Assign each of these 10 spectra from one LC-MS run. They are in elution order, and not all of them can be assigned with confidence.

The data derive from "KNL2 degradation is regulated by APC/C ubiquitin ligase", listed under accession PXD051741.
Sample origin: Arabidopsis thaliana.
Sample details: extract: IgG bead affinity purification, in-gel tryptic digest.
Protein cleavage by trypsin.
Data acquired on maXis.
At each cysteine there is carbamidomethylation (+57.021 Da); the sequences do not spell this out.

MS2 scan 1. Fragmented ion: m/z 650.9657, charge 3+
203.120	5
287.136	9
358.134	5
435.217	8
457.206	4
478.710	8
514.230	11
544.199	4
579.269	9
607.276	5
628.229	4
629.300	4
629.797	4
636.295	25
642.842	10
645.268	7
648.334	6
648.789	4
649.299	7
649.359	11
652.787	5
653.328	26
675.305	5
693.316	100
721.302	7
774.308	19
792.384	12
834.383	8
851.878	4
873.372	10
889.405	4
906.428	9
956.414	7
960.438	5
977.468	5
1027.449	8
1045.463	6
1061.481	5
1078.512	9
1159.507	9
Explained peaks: 203.12 a2, 287.14 internal TAN, 358.13 internal ENN, 435.22 y4, 457.21 internal NNEV, 579.27 y6, 636.30 y7, 645.27 b6, 675.31 y8-H2O, 693.32 y8, 774.31 b7, 792.38 y9, 851.88 y18-H2O++, 873.37 b8, 889.41 y10-NH3, 906.43 y10, 956.41 b9-H2O, 960.44 y11-NH3, 977.47 y11, 1027.45 b10-H2O, 1045.46 b10, 1061.48 y12-NH3, 1078.51 y12, 1159.51 b11
Ranked matches:
  MVGENNEVTANVGGGSSSNK | confident
Explained intensity: 70%; Precursor neutral mass: 1949.875 Da

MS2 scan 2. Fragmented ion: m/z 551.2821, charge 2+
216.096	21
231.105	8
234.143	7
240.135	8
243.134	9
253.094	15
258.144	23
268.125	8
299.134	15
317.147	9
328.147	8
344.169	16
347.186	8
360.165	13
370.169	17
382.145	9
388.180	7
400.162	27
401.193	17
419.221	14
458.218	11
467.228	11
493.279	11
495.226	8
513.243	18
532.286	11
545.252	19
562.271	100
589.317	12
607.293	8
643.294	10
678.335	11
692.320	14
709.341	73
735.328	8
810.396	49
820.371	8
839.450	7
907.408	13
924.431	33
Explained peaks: 258.14 y2-H2O, 382.15 b3-H2O, 400.16 b3, 495.23 b4-H2O, 513.24 b4, 589.32 y5, 839.45 y7
Ranked matches:
  FDHIELAEK | fairly confident
Explained intensity: 15%; Precursor neutral mass: 1100.550 Da

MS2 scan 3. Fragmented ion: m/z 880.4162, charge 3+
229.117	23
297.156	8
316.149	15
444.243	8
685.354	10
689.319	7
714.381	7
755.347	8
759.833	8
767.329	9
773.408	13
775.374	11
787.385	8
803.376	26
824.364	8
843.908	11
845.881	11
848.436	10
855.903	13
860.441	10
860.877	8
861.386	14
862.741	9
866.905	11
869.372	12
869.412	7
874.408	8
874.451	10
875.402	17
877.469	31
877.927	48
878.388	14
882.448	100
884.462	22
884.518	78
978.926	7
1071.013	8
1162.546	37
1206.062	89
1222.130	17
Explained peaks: 229.12 b2, 316.15 b3, 444.24 y4, 773.41 y7, 874.41 parent-H2O+++, 874.45 y8, 1162.55 y22++, 1206.06 y23++
Ranked matches:
  VESPSALSHPEETGSEQTSLEEPAK | tentative
Precursor neutral mass: 2638.227 Da

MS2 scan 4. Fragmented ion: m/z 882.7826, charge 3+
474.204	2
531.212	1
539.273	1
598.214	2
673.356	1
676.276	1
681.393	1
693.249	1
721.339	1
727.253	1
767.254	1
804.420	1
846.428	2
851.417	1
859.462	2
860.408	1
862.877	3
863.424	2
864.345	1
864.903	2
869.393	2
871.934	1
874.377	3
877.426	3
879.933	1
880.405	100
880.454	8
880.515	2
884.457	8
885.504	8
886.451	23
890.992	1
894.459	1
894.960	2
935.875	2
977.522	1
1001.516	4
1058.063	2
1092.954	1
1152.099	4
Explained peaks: 894.46 y16++, 894.96 y16++ isotope, 1001.52 y18++, 1058.06 y19++, 1152.10 y21++
Ranked matches:
  DEVSTLTIVTDKPAQGTEKEDIEK | tentative
Precursor neutral mass: 2645.326 Da

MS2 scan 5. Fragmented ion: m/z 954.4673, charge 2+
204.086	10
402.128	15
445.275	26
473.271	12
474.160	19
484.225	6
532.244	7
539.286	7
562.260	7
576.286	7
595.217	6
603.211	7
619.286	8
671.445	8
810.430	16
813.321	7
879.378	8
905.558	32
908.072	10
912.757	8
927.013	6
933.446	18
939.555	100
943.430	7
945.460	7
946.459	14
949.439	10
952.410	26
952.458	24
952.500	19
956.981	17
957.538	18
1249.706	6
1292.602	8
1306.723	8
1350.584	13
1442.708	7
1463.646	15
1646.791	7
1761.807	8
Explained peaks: 445.28 y4, 474.16 b5, 603.21 b6, 671.45 y6, 810.43 y16++, 905.56 y8, 945.46 parent-H2O++, 1350.58 b13, 1463.65 b14, 1761.81 b17
Ranked matches:
  (+42.01)-MDGGAEGSQQPHLILANK | fairly confident
Explained intensity: 27%; Precursor neutral mass: 1906.920 Da

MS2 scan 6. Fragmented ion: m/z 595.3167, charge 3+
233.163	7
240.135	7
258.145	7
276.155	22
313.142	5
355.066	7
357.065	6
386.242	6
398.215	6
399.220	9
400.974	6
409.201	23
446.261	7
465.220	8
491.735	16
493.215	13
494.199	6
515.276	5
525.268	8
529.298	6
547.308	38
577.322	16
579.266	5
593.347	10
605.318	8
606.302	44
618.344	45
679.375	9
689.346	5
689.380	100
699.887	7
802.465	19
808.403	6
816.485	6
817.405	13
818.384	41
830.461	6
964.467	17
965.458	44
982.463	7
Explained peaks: 258.15 y2-H2O, 276.16 y2, 398.22 internal FHL, 409.20 b7-H2O++, 446.26 y4, 491.74 b8++, 493.22 b4-NH3, 529.30 y5-H2O, 547.31 y5, 605.32 b5-H2O, 606.30 b5-NH3, 618.34 y6, 689.35 b13-H2O++, 689.38 y7, 802.47 y8, 817.41 b7-H2O, 818.38 b7-NH3, 964.47 b8-H2O, 965.46 b8-NH3, 982.46 b8
Ranked matches:
  QPFHLPDFIAATGIEK | fairly confident
Explained intensity: 77%; Precursor neutral mass: 1782.928 Da

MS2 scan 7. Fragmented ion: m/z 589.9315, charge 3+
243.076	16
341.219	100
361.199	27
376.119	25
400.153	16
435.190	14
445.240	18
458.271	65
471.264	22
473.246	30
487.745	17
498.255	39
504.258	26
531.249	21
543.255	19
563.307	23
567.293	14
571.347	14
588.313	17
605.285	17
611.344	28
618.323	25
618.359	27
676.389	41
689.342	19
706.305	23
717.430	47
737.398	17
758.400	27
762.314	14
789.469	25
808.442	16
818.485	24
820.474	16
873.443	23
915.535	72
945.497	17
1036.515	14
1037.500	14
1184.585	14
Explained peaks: 361.20 y2, 498.26 y3, 611.34 y4, 706.31 y10++, 758.40 y5, 762.31 y11-NH3++, 873.44 y6, 1036.52 y7
Ranked matches:
  NIEMDEYDFLHWR | confident
Explained intensity: 19%; Precursor neutral mass: 1766.773 Da

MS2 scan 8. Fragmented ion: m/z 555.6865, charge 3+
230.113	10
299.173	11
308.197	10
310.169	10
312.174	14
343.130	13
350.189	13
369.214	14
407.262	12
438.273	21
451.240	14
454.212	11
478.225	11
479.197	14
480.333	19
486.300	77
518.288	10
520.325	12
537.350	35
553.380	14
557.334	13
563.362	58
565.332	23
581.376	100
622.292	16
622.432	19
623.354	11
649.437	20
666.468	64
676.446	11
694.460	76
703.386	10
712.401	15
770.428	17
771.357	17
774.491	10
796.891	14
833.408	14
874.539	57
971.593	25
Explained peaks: 308.20 internal IPP, 407.26 internal PPLV, 480.33 b4, 486.30 y9++, 553.38 a5, 563.36 b5-H2O, 565.33 y5, 581.38 b5, 666.47 a6, 676.45 b6-H2O, 694.46 b6, 774.49 b7-NH3, 874.54 y8, 971.59 y9
Ranked matches:
  RLPLTIPPLVFSALK | fairly confident
Explained intensity: 60%; Precursor neutral mass: 1664.038 Da

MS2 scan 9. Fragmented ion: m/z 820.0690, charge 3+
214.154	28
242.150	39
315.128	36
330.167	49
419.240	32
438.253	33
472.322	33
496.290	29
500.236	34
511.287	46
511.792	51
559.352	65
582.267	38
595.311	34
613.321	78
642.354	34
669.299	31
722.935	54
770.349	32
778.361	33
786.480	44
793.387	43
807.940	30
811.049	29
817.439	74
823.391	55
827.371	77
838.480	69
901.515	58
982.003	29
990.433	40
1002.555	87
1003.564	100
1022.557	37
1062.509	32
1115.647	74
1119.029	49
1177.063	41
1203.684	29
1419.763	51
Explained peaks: 214.15 a2, 242.15 b2, 511.29 b5, 582.27 y4, 669.30 y5, 770.35 y6, 827.37 y7, 990.43 y8
Ranked matches:
  QLPATVISTVAQDSGYGTSMFER | fairly confident
Explained intensity: 18%; Precursor neutral mass: 2457.185 Da

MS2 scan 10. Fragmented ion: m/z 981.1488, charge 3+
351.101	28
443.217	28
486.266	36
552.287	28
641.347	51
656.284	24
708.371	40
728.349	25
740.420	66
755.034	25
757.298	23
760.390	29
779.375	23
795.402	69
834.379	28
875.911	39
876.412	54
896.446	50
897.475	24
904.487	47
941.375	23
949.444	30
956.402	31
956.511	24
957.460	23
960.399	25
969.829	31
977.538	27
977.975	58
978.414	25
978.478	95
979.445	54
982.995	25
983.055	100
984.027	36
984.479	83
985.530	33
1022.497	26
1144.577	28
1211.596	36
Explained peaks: 443.22 internal VVED, 641.35 b6, 708.37 y6, 740.42 b7, 795.40 y7, 876.41 y16++, 896.45 y8, 1211.60 y11
Ranked matches:
  VVVEDVVYESAPSNLEDLSTSSDLAFR | fairly confident
Explained intensity: 25%; Precursor neutral mass: 2940.425 Da